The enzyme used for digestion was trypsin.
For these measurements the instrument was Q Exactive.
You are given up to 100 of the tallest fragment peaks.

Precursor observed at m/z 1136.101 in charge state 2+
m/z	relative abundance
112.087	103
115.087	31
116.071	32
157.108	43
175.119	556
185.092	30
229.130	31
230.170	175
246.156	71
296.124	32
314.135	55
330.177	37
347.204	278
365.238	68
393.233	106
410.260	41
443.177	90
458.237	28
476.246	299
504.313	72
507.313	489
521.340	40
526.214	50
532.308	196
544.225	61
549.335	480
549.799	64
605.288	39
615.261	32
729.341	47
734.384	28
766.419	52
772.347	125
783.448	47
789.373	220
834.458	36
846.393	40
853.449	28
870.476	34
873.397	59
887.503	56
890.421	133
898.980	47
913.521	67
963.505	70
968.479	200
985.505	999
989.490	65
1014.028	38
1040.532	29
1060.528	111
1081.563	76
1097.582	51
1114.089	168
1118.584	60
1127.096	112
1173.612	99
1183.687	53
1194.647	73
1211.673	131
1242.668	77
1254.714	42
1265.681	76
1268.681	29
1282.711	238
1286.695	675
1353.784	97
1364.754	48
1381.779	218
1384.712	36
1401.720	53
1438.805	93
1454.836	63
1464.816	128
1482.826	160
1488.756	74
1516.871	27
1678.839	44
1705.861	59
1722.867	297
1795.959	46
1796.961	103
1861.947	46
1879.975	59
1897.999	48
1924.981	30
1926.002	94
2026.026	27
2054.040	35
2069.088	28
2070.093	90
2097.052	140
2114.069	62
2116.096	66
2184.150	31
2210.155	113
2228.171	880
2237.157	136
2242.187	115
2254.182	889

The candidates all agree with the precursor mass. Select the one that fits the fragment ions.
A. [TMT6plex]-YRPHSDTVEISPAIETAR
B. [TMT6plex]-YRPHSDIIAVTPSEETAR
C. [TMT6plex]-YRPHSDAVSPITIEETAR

Choice B ([TMT6plex]-YRPHSDIIAVTPSEETAR).

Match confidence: 99%
Annotated peaks: y1 = 175.119, y2 = 246.156, y3 = 347.204, y4 = 476.246, y5 = 605.288, y7 = 789.373, y8 = 890.421, y9 = 989.490, y10 = 1060.528, y11 = 1173.612, y12 = 1286.695, y13 = 1401.720, y14 = 1488.756, y16 = 1722.867, b1 = 393.233, b2 = 549.335, b4 = 783.448, b5 = 870.476, b6 = 985.505, b8 = 1211.673, b9 = 1282.711, b10 = 1381.779, b11 = 1482.826, b14 = 1795.959, b15 = 1924.981, b16 = 2026.026, y1-H2O = 157.108, y2-NH3 = 229.130, y3-NH3 = 330.177, y4-H2O = 458.237, y7-NH3 = 772.347, y8-NH3 = 873.397, y12-H2O = 1268.681, y17-NH3 = 1861.947, b2-NH3 = 532.308, b4-NH3 = 766.419, b5-NH3 = 853.449, b6-NH3 = 968.479, b7-NH3 = 1081.563, b8-NH3 = 1194.647, b9-NH3 = 1265.681, b10-NH3 = 1364.754, b11-H2O = 1464.816, b17-NH3²⁺ = 1040.532, a1 = 365.238, a2 = 521.340, a9 = 1254.714, a10 = 1353.784, a11 = 1454.836, prec-H2O²⁺ = 1127.096, internal-PS = 185.092, internal-PSE-H2O = 296.124, internal-PSE = 314.135, internal-PSEE = 443.177, internal-PSEET = 544.225, internal-PSEETA = 615.261, Imm-R-NH3 = 112.087, cleaved tag = 230.170